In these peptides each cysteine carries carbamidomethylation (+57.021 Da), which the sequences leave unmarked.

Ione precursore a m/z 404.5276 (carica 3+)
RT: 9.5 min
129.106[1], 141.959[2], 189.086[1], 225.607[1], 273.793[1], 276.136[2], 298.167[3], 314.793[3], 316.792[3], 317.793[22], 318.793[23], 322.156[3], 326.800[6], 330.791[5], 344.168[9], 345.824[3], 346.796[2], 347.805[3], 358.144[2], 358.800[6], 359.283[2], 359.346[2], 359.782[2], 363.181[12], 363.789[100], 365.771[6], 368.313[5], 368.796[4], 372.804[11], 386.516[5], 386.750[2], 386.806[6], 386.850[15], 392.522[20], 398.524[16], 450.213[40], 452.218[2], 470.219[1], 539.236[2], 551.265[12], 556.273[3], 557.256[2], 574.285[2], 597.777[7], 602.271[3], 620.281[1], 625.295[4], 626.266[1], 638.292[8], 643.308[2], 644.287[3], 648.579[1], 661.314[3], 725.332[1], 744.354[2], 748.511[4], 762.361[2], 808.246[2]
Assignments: [(363.181, "y3"), (450.213, "y4"), (225.607, "y4^2+"), (551.265, "y5"), (276.136, "y5^2+"), (638.292, "y6"), (725.332, "y7"), (574.285, "b5"), (661.314, "b6"), (762.361, "b7"), (620.281, "y6-18"), (470.219, "b4-17"), (556.273, "b5-18"), (557.256, "b5-17"), (643.308, "b6-18"), (644.287, "b6-17"), (322.156, "b6-18^2+"), (744.354, "b7-18"), (398.524, "prec-18^3+")]
Candidate: QKETSSTSGMR (prob. 99%)
Modified residues: none
Precursor error: -0.2 ppm
Measured neutral mass: 1210.561 Da
Order taken from the database: Q1-T4, G9-R11

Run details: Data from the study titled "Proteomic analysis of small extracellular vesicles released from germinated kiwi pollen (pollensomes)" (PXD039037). Sample from Actinidia chinensis. Sample details: material: extracellular vesicles from pollen; treatment: germinated pollen; medium: germination medium (10% sucrose, boric acid, calcium nitrate). Cleaved with trypsin. Tandem mass spectra were obtained on TripleTOF 6600.